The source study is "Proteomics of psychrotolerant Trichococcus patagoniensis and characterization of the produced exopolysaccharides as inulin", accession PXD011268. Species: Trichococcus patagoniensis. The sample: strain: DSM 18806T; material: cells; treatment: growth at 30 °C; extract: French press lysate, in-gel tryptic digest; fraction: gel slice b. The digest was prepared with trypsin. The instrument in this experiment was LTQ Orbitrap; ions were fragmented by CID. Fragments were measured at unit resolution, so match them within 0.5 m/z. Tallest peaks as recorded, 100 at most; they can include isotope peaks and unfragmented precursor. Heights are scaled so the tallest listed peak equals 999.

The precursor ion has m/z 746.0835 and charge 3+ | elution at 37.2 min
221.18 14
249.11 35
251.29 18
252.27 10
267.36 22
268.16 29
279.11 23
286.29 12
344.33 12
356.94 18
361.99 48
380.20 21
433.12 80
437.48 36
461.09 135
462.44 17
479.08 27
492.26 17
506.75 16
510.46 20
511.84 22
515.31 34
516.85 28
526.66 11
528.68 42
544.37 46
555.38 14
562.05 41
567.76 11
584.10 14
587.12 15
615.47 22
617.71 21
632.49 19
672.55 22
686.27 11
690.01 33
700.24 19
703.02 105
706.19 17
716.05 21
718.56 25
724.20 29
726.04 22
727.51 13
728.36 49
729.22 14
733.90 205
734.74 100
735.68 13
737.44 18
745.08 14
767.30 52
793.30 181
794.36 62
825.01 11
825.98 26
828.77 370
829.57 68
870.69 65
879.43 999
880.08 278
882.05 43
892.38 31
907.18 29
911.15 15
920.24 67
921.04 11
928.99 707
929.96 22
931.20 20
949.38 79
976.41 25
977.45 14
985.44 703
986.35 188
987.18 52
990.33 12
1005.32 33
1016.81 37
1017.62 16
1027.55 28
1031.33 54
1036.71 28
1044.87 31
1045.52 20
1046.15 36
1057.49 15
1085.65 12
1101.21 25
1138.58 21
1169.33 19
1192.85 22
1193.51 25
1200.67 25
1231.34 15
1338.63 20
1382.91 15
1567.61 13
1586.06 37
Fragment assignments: 1586.06 y15 | 793.30 y15(2+) | 828.77 y16(2+) | 879.43 y17(2+) | 928.99 y18(2+) | 985.44 y19(2+) | 703.02 y20(3+) | 380.20 b3 | 479.08 b4 | 249.11 b2-18 | 461.09 b4-18
Putative peptide: EHLVTAPVGTSLKDAESILQK (99%)
Modifications: none
Formula: C98H166N26O33
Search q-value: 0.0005
Source protein: Inosine-5'-monophosphate dehydrogenase (guaB, A0A2T5IIF9)
Organism: Trichococcus patagoniensis
Precursor neutral mass: 2235.229 Da